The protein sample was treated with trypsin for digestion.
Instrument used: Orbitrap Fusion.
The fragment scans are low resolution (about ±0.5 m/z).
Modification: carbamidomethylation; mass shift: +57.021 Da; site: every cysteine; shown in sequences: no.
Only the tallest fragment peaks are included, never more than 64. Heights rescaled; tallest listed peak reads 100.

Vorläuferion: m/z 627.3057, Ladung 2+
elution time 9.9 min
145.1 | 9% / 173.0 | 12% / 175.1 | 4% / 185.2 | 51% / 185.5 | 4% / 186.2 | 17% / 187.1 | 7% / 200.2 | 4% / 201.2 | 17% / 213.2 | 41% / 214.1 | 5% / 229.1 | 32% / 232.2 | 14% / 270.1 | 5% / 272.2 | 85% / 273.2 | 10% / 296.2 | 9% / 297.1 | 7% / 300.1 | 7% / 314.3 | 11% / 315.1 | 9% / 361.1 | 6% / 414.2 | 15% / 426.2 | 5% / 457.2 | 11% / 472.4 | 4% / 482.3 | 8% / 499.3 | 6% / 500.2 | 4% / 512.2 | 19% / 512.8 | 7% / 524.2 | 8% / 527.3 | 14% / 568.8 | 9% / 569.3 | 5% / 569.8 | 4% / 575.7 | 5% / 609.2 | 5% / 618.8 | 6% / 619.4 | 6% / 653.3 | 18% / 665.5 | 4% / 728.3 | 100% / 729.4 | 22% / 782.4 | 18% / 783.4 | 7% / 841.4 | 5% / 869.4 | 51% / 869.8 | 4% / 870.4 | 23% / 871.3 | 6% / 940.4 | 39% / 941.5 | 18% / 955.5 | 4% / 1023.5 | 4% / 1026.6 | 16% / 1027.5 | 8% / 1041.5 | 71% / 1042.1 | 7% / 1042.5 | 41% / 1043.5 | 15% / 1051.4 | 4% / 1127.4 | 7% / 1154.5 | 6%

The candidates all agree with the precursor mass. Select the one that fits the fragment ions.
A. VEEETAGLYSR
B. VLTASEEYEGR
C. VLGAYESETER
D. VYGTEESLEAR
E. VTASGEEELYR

The answer is B. b and y ions matched in the spectrum: 4 for A, 13 for B, 6 for C, 3 for D and 5 for E.

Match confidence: 99%
Peak labels:
175.1: y1
232.2: y2
361.1: y3
524.2: y4
653.3: y5
782.4: y6
869.4: y7
940.4: y8
1041.5: y9
1154.5: y10
213.2: b2
314.3: b3
472.4: b5
1023.5: y9-H2O
568.8: y10-H2O++
296.2: b3-H2O
185.2: a2
783.4: y6 iso1
941.5: y8 iso1